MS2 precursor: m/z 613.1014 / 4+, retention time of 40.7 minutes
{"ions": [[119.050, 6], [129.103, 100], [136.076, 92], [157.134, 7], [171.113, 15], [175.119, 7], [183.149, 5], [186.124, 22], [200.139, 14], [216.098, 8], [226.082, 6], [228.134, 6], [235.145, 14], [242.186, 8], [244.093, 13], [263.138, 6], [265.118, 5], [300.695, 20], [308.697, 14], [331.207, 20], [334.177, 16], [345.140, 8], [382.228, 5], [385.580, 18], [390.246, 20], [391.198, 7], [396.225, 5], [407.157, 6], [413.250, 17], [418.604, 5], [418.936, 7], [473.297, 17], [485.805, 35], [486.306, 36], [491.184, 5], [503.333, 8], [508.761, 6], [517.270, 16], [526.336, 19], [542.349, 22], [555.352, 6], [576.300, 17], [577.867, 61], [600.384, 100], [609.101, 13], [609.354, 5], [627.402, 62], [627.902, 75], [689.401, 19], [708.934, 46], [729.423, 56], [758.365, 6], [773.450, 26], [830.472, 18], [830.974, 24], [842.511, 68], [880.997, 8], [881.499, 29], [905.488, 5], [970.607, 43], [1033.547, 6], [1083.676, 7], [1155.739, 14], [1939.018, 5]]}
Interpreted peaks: 600.384 (y5), 136.076 (imm. Y), 627.902 (y11^2+i), 842.511 (y7), 627.402 (y11^2), 577.867 (y10^2), 729.423 (y6), 708.934 (y12^2), 970.607 (y8), 486.306 (y4-NH3), 485.805 (y8^2), 773.450 (y13^2), 830.974 (y14^2+i), 186.124 (internal-GK), 542.349 (y9^2), 300.695 (y5^2), 390.246 (y3), 689.401 (b6), 526.336 (b5), 385.580 (y10^3), 830.472 (y14^2), 413.250 (b4), 517.270 (b9^2), 334.177 (internal-YVA), 171.113 (b2), 235.145 (internal-YV-CO), 200.139 (internal-NL-CO), 244.093 (internal-NE), 503.333 (y4), 345.140 (internal-TNE), 242.186 (internal-IK), 880.997 (y15^2), 216.098 (internal-TN), 391.198 (internal-NLY), 175.119 (y1), 418.936 (y11^3+i), 228.134 (internal-NL), 226.082 (internal-NE-H2O), 407.157 (internal-NEY), 508.761 (b9-NH3^2), 263.138 (internal-YV), 418.604 (y11^3), 265.118 (internal-YT), 396.225 (b4-NH3)
Candidates, best first:
- LGKNLYTNEYVAIKLEPIKSR (99%)
Modified residues: none | Formula: C112H185N29O32 | Theoretical neutral mass: 2448.3740 Da | Explained intensity: 79% | Bond coverage: 17 of 20 | Observed mass: 2448.376 Da

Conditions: Source species: Homo sapiens. For digestion, trypsin was used. The fragments were produced by HCD.